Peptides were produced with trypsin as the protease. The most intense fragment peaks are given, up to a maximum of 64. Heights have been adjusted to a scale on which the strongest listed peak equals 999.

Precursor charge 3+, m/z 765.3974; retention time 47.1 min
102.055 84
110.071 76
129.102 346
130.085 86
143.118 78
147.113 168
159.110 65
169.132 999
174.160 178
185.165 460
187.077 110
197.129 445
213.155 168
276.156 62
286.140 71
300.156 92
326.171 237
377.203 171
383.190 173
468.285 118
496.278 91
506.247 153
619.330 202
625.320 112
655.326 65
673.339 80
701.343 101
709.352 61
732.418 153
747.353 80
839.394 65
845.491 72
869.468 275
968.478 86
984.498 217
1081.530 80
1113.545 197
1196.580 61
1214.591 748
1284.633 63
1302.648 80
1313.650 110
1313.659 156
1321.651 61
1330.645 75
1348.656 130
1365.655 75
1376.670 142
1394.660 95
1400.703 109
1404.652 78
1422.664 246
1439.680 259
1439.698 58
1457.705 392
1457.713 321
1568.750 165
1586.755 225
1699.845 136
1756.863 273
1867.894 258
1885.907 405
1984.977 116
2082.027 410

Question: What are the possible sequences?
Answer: VLPVEGLEGSVTEDHLLETEK
Match probability: 99%

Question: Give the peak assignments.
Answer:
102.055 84 imm E
110.071 76 imm H
129.102 346 y1-H2O
130.085 86 y1-NH3
143.118 78 ?
147.113 168 y1
159.110 65 ?
169.132 999 int. PV-CO
174.160 178 ?
185.165 460 a2
187.077 110 ?
197.129 445 int. PV
213.155 168 ?
276.156 62 y2
286.140 71 int. VEG
300.156 92 int. EGL
326.171 237 int. PVE
377.203 171 y3
383.190 173 ?
468.285 118 ?
496.278 91 int. PVEGL
506.247 153 y4
619.330 202 y5
625.320 112 int. PVEGLE
655.326 65 ?
673.339 80 ?
701.343 101 ?
709.352 61 ?
732.418 153 y6
747.353 80 ?
839.394 65 ?
845.491 72 ?
869.468 275 y7
968.478 86 ?
984.498 217 y8
1081.530 80 ?
1113.545 197 y9
1196.580 61 y10-H2O
1214.591 748 y10
1284.633 63 ?
1302.648 80 ?
1313.650 110 ?
1313.659 156 y11
1321.651 61 ?
1330.645 75 ?
1348.656 130 ?
1365.655 75 ?
1376.670 142 ?
1394.660 95 ?
1400.703 109 y12
1404.652 78 ?
1422.664 246 ?
1439.680 259 ?
1439.698 58 y13-H2O
1457.705 392 ?
1457.713 321 y13
1568.750 165 y14-H2O
1586.755 225 y14
1699.845 136 y15
1756.863 273 y16
1867.894 258 y17-H2O
1885.907 405 y17
1984.977 116 y18
2082.027 410 y19

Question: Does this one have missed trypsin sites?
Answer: No missed cleavages.

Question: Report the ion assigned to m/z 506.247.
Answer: Peak at m/z 506.247, assigned y4: the last 4 residues (ETEK), charge 1+.